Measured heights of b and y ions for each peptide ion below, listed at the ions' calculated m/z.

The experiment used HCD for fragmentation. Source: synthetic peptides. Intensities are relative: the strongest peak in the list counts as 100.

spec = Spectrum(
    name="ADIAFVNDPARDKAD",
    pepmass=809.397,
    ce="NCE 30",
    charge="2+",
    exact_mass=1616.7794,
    mz=[187.071, 205.082, 300.155, 333.177, 371.193, 448.204, 518.261, 550.770, 604.305, 617.329, 624.304, 659.823, 675.342, 707.360, 716.365, 731.372, 742.878, 772.395, 773.878, 846.399, 887.422, 1001.465, 1100.533, 1170.590, 1247.601, 1285.617, 1318.639],
    I=[3, 3, 53, 6, 46, 3, 31, 7, 3, 11, 18, 19, 1, 7, 21, 1, 19, 100, 4, 8, 14, 47, 39, 3, 31, 4, 15],
    annotation=["b(2)", "y(2)", "b(3)", "y(3)", "b(4)", "y(4)", "b(5)", "y(10) 2+", "y(5)", "b(6)", "y(11) 2+", "y(12) 2+", "y(6)", "b(13) 2+", "y(13) 2+", "b(7)", "b(14) 2+", "y(7)", "y(14) 2+", "b(8)", "y(8)", "y(9)", "y(10)", "b(11)", "y(11)", "b(12)", "y(12)"]
)

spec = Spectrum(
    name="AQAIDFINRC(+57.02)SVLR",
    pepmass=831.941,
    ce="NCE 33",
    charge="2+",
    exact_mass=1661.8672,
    mz=[175.119, 200.103, 271.140, 288.203, 384.224, 387.271, 474.303, 499.251, 509.285, 582.819, 634.334, 640.332, 646.320, 688.343, 696.874, 732.393, 790.435, 796.422, 904.478, 1029.548, 1189.578, 1276.610, 1279.658, 1375.679, 1488.763],
    I=[27, 23, 29, 4, 2, 1, 3, 2, 2, 100, 6, 4, 3, 1, 3, 6, 2, 2, 1, 2, 1, 2, 1, 12, 11],
    annotation=["y(1)", "b(2)", "b(3)", "y(2)", "b(4)", "y(3)", "y(4)", "b(5)", "y(8) 2+", "y(9) 2+", "y(5)", "y(10) 2+", "b(6)", "b(12) 2+", "y(11) 2+", "y(12) 2+", "y(6)", "y(13) 2+", "y(7)", "b(9)", "b(10)", "b(11)", "y(10)", "b(12)", "b(13)"]
)

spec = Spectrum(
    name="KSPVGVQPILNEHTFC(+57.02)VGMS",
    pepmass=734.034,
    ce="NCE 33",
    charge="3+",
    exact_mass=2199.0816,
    mz=[106.050, 157.097, 216.134, 237.090, 284.676, 294.112, 313.187, 348.706, 393.180, 397.232, 412.255, 469.277, 568.345, 696.404, 700.388, 750.912, 793.457, 824.446, 904.462, 906.541, 953.996, 982.507, 1019.625, 1133.668, 1262.710],
    I=[68, 17, 16, 58, 8, 11, 5, 16, 5, 18, 27, 28, 64, 99, 36, 48, 8, 42, 100, 21, 20, 82, 11, 7, 11],
    annotation=["y(1)", "b(3) 2+", "b(2)", "y(2)", "b(6) 2+", "y(3)", "b(3)", "b(7) 2+", "y(4)", "b(8) 2+", "b(4)", "b(5)", "b(6)", "b(7)", "b(13) 2+", "b(14) 2+", "b(8)", "b(15) 2+", "b(16) 2+", "b(9)", "b(17) 2+", "b(18) 2+", "b(10)", "b(11)", "b(12)"]
)

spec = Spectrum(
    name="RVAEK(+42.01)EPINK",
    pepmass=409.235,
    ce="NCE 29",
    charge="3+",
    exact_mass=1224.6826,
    mz=[147.113, 236.150, 256.177, 261.156, 313.685, 327.214, 374.240, 456.257, 471.293, 600.335, 626.362, 755.405, 770.441],
    I=[15, 30, 9, 68, 13, 30, 17, 50, 100, 9, 50, 20, 1],
    annotation=["y(1)", "y(4) 2+", "b(2)", "y(2)", "b(5) 2+", "b(3)", "y(3)", "b(4)", "y(4)", "y(5)", "b(5)", "b(6)", "y(6)"]
)

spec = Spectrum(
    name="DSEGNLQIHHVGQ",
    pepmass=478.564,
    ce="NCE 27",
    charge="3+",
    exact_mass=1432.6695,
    mz=[147.076, 203.066, 204.098, 303.166, 332.109, 345.688, 409.717, 440.225, 466.259, 503.173, 523.281, 551.791, 566.263, 577.284, 616.313, 644.307, 659.829, 690.368, 818.427, 931.511],
    I=[13, 27, 11, 4, 2, 2, 4, 16, 14, 1, 10, 100, 1, 18, 68, 2, 10, 15, 8, 2],
    annotation=["y(1)", "b(2)", "y(2)", "y(3)", "b(3)", "y(6) 2+", "y(7) 2+", "y(4)", "y(8) 2+", "b(5)", "y(9) 2+", "y(10) 2+", "b(10) 2+", "y(5)", "y(11) 2+", "b(12) 2+", "y(12) 2+", "y(6)", "y(7)", "y(8)"]
)